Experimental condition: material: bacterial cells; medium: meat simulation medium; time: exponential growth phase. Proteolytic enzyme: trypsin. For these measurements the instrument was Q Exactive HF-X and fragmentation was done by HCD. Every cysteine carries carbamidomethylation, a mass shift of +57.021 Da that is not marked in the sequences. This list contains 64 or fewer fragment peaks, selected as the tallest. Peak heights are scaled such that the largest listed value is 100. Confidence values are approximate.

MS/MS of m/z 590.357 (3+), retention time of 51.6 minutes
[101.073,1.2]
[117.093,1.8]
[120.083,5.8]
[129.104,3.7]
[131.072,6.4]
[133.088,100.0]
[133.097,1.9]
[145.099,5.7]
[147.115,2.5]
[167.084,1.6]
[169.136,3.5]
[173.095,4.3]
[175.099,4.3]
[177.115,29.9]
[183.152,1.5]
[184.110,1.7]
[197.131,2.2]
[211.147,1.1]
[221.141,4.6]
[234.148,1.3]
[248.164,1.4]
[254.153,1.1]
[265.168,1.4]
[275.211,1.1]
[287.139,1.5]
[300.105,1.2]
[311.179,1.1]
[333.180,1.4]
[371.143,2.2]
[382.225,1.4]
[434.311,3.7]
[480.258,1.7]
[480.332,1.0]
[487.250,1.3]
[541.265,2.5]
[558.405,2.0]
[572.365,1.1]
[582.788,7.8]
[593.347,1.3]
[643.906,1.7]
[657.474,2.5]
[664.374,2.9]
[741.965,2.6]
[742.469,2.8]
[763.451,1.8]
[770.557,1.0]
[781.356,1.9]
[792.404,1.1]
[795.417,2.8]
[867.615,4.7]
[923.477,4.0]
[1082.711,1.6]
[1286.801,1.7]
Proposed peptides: {"TANPVGFGSAPIVAVIKK": "99%"}
Modified residues: none
Bonds covered: 10 of 17
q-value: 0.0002
From protein: Z1 domain-containing protein (MX635_10170, A0AAW8RBB1)
Residues the ladder does not order: T1-A2, P4-V5, G6-F7, G8-A10, A14-I16
Fragment ions: 120.083 Imm-F | 129.104 y1-H2O | 145.099 a2 | 147.115 y1 | 173.095 b2 | 275.211 y2 | 287.139 b3 | 434.311 y8++ | 558.405 y5 | 643.906 y13++ | 657.474 y6 | 741.965 y15++ | 742.469 y15++ isotope | 770.557 y7 | 867.615 y8 | 1082.711 y11 | 1286.801 y13